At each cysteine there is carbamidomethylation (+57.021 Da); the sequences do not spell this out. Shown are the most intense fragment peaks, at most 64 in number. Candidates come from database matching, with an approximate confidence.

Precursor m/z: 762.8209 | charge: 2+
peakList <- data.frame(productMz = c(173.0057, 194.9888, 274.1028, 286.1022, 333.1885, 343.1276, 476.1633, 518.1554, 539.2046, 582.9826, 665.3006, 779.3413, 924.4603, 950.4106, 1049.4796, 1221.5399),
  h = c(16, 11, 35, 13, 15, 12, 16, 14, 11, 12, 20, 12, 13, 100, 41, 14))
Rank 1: DSTGDVGNNACTGTR - very likely
Elemental formula: C56H93N21O27S; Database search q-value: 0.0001; Protein: DUF7640 domain-containing protein (THAPSDRAFT_8219, B8C8R2); Residues: 592-606; Neutral mass: 1523.627 Da
Fragment matches:
- int(TGD), 274.1028
- b3-H2O, 286.1022
- y3, 333.1885
- b4-H2O, 343.1276
- b5, 476.1633
- y6, 665.3006
- y7, 779.3413
- y9, 950.4106
- y10, 1049.4796
- y12, 1221.5399

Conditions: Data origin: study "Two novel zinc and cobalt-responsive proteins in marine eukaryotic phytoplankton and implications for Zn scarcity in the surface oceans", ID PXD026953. Sample conditions: organism: Thalassiosira pseudonana; strain: CCMP1335; material: whole cells; treatment: zinc added (no cobalt); time: log phase; medium: EDTA-buffered trace metal seawater medium. The enzyme used for digestion was trypsin. Instrument | Q Exactive.